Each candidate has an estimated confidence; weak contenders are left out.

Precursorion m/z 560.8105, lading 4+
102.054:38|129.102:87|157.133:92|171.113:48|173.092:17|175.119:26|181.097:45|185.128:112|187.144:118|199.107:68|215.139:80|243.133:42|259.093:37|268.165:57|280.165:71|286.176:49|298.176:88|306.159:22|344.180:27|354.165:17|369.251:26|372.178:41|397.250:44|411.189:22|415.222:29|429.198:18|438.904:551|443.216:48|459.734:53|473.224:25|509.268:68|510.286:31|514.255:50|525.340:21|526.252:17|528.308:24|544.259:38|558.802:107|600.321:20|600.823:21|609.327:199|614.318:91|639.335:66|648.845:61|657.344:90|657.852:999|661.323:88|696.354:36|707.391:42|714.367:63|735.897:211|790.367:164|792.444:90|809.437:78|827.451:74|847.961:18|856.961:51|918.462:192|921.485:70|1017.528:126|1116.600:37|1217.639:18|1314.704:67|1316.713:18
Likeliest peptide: IATLEELGVPTVVKEFAHMR, 0.99
Formula: C101H166N26O29S
Calculated monoisotopic mass: 2239.2035 Da
Precursor error: +4.2 ppm
Matched intensity: 91%
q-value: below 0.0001
Protein match: Twitching motility protein (Amuc_0166, B2ULW6)
Protein positions: 104-123
Species: Akkermansia muciniphila
Explained peaks: 175.119 [y1], 306.159 [y2], 443.216 [y3], 514.255 [y4], 661.323 [y5], 790.367 [y6], 918.462 [y7], 459.734 [y7++], 1017.528 [y8], 509.268 [y8++], 1116.600 [y9], 558.802 [y9++], 1217.639 [y10], 609.327 [y10++], 1314.704 [y11], 657.852 [y11++], 438.904 [y11+++], 707.391 [y12++], 735.897 [y13++], 792.444 [y14++], 856.961 [y15++], 921.485 [y16++], 185.128 [b2], 286.176 [b3], 528.308 [b5], 657.344 [b6], 827.451 [b8], 600.321 [y10-H2O++], 648.845 [y11-H2O++], 847.961 [y15-H2O++], 268.165 [b3-H2O], 639.335 [b6-H2O], 809.437 [b8-H2O], 157.133 [a2], 171.113 [internal-LG], 173.092 [internal-AT], 181.097 [internal-PT-H2O], 187.144 [internal-TL-CO], 199.107 [internal-PT], 215.139 [internal-TL], 243.133 [internal-LE], 259.093 [internal-EE], 280.165 [internal-VPT-H2O], 298.176 [internal-VPT], 344.180 [internal-TLE], 354.165 [internal-LEE-H2O], 372.178 [internal-LEE], 415.222 [internal-ATLE], 429.198 [internal-EELG], 473.224 [internal-TLEE], 525.340 [internal-PTVVK], 102.054 [Imm-E], 600.823 [y10-H2O++ iso1]

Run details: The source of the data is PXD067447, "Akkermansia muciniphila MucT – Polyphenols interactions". Biological source: Akkermansia muciniphila ATCC BAA-835. Recorded for this sample: strain: MucT (ATCC BAA-835); material: cells; medium: basal medium; treatment: vehicle control; time: 12 h. Digested with trypsin. Fragmentation: HCD; instrument: Orbitrap Exploris 480.